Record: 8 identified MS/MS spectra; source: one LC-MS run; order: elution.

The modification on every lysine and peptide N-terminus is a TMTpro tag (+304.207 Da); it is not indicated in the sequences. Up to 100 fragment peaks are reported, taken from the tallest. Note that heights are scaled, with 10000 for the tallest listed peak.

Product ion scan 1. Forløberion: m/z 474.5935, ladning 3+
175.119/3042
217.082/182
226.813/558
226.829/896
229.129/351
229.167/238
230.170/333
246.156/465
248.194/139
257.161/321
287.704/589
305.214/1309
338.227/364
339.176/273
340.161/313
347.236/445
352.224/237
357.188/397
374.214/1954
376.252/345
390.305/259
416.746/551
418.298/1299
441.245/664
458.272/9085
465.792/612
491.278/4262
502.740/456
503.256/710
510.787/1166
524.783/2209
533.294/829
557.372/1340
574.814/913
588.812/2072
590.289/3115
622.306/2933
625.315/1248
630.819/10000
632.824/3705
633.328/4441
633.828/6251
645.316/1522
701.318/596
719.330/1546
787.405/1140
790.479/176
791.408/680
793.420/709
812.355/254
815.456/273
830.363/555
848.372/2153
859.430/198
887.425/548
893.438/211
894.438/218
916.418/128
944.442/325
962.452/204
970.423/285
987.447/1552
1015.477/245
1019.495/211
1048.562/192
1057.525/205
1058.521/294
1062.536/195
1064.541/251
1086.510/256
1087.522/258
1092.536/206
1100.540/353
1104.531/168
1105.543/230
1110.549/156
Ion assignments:
| m/z | ion |
|---|---|
| 175.119 | y1 +R |
| 246.156 | y2 +A |
| 374.214 | y3 +Q |
| 503.256 | y4 +E |
| 590.289 | y5 +S |
| 719.330 | y6 +E |
| 848.372 | y7 +E |
| 502.740 | y8(2+) +R |
| 418.298 | b1 +L |
| 287.704 | b2(2+) +R |
| 352.224 | b3(2+) +E |
| 416.746 | b4(2+) +E |
| 1048.562 | b6 +SE |
| 524.783 | b6(2+) |
| 588.812 | b7(2+) +Q |
| 229.129 | y2-NH3 |
| 357.188 | y3-NH3 |
| 701.318 | y6-H2O |
| 830.363 | y7-H2O |
| 987.447 | y8-NH3 |
| 557.372 | b2-NH3 |
| 815.456 | b4-NH3 |
| 390.305 | a1 |
| 305.214 | tag ion |
Shortlist:
#1 LREESEQAR (confidence 0.99)

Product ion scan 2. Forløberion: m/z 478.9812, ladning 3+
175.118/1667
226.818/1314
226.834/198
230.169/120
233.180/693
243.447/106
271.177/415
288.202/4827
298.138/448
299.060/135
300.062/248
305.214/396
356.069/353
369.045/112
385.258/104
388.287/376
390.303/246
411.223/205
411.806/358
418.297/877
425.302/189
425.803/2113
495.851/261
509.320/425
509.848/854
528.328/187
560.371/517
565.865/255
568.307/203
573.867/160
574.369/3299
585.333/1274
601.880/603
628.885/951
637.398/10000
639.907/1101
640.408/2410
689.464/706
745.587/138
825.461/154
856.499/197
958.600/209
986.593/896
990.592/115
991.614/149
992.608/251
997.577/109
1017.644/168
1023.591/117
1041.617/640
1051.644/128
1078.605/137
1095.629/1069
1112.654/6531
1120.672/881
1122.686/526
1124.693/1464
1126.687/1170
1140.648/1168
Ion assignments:
| m/z | ion |
|---|---|
| 175.118 | y1 +R |
| 288.202 | y2 +I |
| 585.333 | y5 +PAE |
| 1017.644 | y6 +K |
| 509.320 | y6(2+) |
| 418.297 | b1 +L |
| 425.803 | b2(2+) +K |
| 509.848 | b4(2+) +PA |
| 574.369 | b5(2+) +E |
| 271.177 | y2-NH3 |
| 568.307 | y5-NH3 |
| 390.303 | a1 |
| 298.138 | PAE internal |
| 411.223 | PAEI internal |
| 305.214 | tag ion |
Shortlist:
#1 LKPAEIR (confidence 0.95)

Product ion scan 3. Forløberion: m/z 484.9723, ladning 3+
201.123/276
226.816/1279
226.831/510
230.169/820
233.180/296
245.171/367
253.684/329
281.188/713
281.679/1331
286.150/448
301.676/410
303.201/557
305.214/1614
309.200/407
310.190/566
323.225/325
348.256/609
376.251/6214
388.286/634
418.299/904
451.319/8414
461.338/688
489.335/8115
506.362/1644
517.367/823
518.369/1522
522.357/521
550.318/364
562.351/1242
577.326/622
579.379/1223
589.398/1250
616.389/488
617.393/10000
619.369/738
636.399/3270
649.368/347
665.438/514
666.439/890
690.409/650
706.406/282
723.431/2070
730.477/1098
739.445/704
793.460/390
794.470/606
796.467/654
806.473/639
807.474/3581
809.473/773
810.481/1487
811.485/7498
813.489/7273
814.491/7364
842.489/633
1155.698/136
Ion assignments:
| m/z | ion |
|---|---|
| 451.319 | y1 +K |
| 579.379 | y2 +Q |
| 636.399 | y3 +G |
| 723.431 | y4 +S |
| 376.251 | b1 +A |
| 489.335 | b2 +L |
| 617.393 | b3 +Q |
| 730.477 | b4 +L |
| 562.351 | y2-NH3 |
| 281.679 | y2-NH3(2+) |
| 619.369 | y3-NH3 |
| 310.190 | y3-NH3(2+) |
| 706.406 | y4-NH3 |
| 348.256 | a1 |
| 461.338 | a2 |
| 589.398 | a3 |
| 201.123 | LS internal |
| 305.214 | tag ion |
Shortlist:
#1 ALQLSGQK (confidence 0.99)

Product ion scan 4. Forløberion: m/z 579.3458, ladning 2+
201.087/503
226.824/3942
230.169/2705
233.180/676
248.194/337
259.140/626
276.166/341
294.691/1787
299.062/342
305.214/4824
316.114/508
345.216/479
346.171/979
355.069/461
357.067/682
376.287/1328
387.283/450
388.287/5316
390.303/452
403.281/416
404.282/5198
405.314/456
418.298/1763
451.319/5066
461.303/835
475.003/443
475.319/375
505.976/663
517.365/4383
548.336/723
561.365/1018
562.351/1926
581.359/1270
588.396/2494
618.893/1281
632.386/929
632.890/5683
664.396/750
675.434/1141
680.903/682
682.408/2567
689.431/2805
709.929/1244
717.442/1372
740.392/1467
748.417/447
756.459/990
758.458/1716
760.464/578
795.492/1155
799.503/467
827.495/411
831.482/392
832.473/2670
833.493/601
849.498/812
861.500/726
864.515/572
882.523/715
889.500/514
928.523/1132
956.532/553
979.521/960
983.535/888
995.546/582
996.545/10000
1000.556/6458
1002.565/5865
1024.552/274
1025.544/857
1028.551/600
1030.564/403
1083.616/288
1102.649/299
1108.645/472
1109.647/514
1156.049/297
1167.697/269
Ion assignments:
| m/z | ion |
|---|---|
| 276.166 | y2 +TR |
| 740.392 | y6 |
| 418.298 | b1 +L |
| 581.359 | b2 +Y |
| 682.408 | b3 +T |
| 795.492 | b4 +I |
| 882.523 | b5 +S |
| 259.140 | y2-NH3 |
| 346.171 | y3-NH3 |
| 664.396 | b3-H2O |
| 864.515 | b5-H2O |
| 390.303 | a1 |
| 305.214 | tag ion |
Shortlist:
#1 LYTISTR (confidence 0.90)

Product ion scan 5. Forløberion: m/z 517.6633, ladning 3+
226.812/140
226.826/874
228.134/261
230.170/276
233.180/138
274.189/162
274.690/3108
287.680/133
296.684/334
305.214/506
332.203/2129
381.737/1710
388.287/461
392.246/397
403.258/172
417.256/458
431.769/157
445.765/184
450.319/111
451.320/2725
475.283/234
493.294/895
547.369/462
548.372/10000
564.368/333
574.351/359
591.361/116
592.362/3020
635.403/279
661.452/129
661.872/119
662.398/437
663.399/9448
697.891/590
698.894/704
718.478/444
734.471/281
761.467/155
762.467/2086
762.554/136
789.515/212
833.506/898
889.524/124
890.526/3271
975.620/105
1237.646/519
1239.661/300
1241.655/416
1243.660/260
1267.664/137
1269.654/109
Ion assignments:
| m/z | ion |
|---|---|
| 451.320 | y1 +K |
| 548.372 | y2 +P |
| 274.690 | y2(2+) |
| 661.452 | y3 +L |
| 718.478 | y4 +G |
| 789.515 | y5 +A |
| 392.246 | b1 +S |
| 493.294 | b2 +T |
| 592.362 | b3 +V |
| 663.399 | b4 +A |
| 762.467 | b5 +V |
| 833.506 | b6 +A |
| 890.526 | b7 +G |
| 475.283 | b2-H2O |
| 574.351 | b3-H2O |
| 564.368 | a3 |
| 635.403 | a4 |
| 734.471 | a5 |
| 228.134 | VAG internal |
| 305.214 | tag ion |
Shortlist:
#1 STVAVAGLPK (confidence 0.99)

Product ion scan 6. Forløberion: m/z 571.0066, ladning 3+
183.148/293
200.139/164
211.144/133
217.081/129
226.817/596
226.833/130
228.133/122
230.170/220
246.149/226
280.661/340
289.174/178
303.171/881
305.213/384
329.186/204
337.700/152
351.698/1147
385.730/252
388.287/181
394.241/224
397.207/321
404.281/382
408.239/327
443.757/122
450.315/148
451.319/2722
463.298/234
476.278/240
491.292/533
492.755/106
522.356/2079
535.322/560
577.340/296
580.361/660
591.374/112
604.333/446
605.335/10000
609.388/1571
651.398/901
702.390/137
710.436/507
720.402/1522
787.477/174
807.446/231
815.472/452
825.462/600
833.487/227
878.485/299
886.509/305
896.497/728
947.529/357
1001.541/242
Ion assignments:
| m/z | ion |
|---|---|
| 451.319 | y1 +K |
| 580.361 | y2 +E |
| 651.398 | y3 +A |
| 404.281 | b1 +V |
| 535.322 | b2 +M |
| 720.402 | b4 +AN |
| 833.487 | b5 +L |
| 947.529 | b6 +N |
| 702.390 | b4-H2O |
| 815.472 | b5-H2O |
| 305.213 | tag ion |
Shortlist:
#1 VMANLNIAEK (confidence 0.99)
Probably mixed in: WNPLADTSAK, 3+, precursor 570.99. Ions: y2 522.356, b2 605.335, y3 609.388, y4 710.436, y5 825.462, b5 886.509, y6 896.497, b6 1001.541

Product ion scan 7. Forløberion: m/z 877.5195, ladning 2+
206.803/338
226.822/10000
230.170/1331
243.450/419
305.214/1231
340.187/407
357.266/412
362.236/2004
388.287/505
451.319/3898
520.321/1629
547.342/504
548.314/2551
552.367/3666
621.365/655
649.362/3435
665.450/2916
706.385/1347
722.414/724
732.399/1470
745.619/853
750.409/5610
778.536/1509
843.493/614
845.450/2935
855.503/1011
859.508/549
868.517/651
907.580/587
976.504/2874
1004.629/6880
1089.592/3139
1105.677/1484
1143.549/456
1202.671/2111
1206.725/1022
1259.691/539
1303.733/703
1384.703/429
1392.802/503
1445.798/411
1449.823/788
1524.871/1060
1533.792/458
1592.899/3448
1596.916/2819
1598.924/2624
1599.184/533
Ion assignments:
| m/z | ion |
|---|---|
| 451.319 | y1 +K |
| 552.367 | y2 +T |
| 665.450 | y3 +L |
| 778.536 | y4 +I |
| 907.580 | y5 +E |
| 1004.629 | y6 +P |
| 1105.677 | y7 +T |
| 1206.725 | y8 +T |
| 1392.802 | y9 +W |
| 362.236 | b1 +G |
| 548.314 | b2 +W |
| 649.362 | b3 +T |
| 750.409 | b4 +T |
| 976.504 | b6 +PE |
| 1089.592 | b7 +I |
| 1202.671 | b8 +L |
| 732.399 | b4-H2O |
| 520.321 | a2 |
| 621.365 | a3 |
| 722.414 | a4 |
| 868.517 | precursor-H2O(2+) |
| 340.187 | PEI internal |
| 305.214 | tag ion |
Shortlist:
#1 GWTTPEILTK (confidence 0.99)

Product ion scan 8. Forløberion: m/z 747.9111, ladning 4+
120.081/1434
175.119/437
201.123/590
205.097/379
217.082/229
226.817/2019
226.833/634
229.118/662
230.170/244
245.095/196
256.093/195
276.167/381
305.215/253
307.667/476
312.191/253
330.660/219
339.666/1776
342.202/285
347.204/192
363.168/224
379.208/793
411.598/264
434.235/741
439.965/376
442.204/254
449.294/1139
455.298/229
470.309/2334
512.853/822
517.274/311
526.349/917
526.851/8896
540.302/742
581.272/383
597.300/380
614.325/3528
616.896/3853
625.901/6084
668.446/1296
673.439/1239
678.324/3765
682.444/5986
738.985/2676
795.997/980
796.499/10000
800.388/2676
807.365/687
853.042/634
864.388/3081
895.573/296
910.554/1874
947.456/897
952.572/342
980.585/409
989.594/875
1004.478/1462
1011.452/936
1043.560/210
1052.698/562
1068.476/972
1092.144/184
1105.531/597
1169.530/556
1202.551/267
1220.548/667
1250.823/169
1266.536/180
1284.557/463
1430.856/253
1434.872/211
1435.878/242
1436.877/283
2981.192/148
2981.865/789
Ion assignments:
| m/z | ion |
|---|---|
| 175.119 | y1 +R |
| 276.167 | y2 +T |
| 347.204 | y3 +A |
| 434.235 | y4 +S |
| 581.272 | y5 +M[Oxidation] |
| 678.324 | y6 +P |
| 339.666 | y6(2+) |
| 807.365 | y7 +E |
| 864.388 | y8 +G |
| 1011.452 | y9 +F |
| 1068.476 | y10 +G |
| 1169.530 | y11 +T |
| 1284.557 | y12 +D |
| 470.309 | b3(2+) +TTK |
| 1052.698 | b4 +L |
| 526.851 | b4(2+) |
| 625.901 | b6(2+) +PT |
| 682.444 | b7(2+) +I |
| 738.985 | b8(2+) +I |
| 796.499 | b9(2+) +D |
| 853.042 | b10(2+) +I |
| 910.554 | b11(2+) +D |
| 989.594 | b13(2+) +TG |
| 517.274 | y5-CH4SO |
| 614.325 | y6-CH4SO |
| 307.667 | y6-CH4SO(2+) |
| 330.660 | y6-H2O(2+) |
| 800.388 | y8-CH4SO |
| 947.456 | y9-CH4SO |
| 1004.478 | y10-CH4SO |
| 1105.531 | y11-CH4SO |
| 1220.548 | y12-CH4SO |
| 1266.536 | y12-H2O |
| 616.896 | b6-H2O(2+) |
| 673.439 | b7-H2O(2+) |
| 952.572 | b12-NH3(2+) |
| 980.585 | b13-H2O(2+) |
| 201.123 | ID-CO internal |
| 205.097 | GF internal |
| 217.082 | DT internal |
| 229.118 | ID internal |
| 245.095 | PM[Oxidation] internal |
| 312.191 | LPT internal |
| 342.202 | IID internal |
| 363.168 | TGFG internal |
| 540.302 | PTIID internal |
| 120.081 | F immonium |
| 305.215 | tag ion |
Shortlist:
#1 TTKLPTIIDIDTGFGEPM[Oxidation]SATR (confidence 0.99)

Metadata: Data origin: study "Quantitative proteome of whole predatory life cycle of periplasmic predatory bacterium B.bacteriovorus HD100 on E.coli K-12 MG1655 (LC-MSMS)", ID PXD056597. The analysed material came from Bdellovibrio bacteriovorus HD100. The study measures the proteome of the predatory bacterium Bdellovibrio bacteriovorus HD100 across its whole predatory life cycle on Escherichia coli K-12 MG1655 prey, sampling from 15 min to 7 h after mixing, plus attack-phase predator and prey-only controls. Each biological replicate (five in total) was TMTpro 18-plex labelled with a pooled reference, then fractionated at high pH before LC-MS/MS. Experimental condition: strain: HD100 and K-12 MG1655; material: cell pellet; genotype: wild type; medium: Ca/HEPES buffer. The proteins were cleaved with trypsin. Which instrument? Orbitrap Fusion Lumos.